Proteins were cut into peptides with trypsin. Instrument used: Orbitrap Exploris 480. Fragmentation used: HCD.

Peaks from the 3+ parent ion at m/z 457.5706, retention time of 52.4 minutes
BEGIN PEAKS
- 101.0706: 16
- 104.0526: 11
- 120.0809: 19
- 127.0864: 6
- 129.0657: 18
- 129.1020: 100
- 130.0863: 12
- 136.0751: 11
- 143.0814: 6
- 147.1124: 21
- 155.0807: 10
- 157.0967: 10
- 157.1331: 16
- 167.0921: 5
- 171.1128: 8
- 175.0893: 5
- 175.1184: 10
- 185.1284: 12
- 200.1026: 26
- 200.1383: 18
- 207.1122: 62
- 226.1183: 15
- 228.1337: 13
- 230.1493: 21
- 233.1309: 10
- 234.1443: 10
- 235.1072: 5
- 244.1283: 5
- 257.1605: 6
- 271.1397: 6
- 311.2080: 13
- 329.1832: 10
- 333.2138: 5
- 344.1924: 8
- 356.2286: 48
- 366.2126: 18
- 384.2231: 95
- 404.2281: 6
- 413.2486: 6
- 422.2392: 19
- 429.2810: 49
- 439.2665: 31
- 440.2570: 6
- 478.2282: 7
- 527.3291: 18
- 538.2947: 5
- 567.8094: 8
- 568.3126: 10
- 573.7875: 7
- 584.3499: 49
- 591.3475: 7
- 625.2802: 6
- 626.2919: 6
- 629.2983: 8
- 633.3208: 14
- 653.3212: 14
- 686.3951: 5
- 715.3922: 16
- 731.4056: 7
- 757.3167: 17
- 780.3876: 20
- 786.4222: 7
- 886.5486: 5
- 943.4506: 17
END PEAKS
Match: IADKYFGQDVSK (near certain, 99%)
Elemental formula: C62H95N15O20 | Monoisotopic mass: 1369.6878 Da | Error: +1.6 ppm | Explained intensity: 26% | Bond coverage: 7 of 11 | Precursor neutral mass: 1369.690 Da
Identified fragments:
101.0706	immonium Q
120.0809	immonium F
129.1020	y1-H2O
130.0863	y1-NH3
136.0751	immonium Y
147.1124	y1
157.1331	a2
185.1284	b2
234.1443	y2
333.2138	y3
633.3208	y6
780.3876	y7
943.4506	y8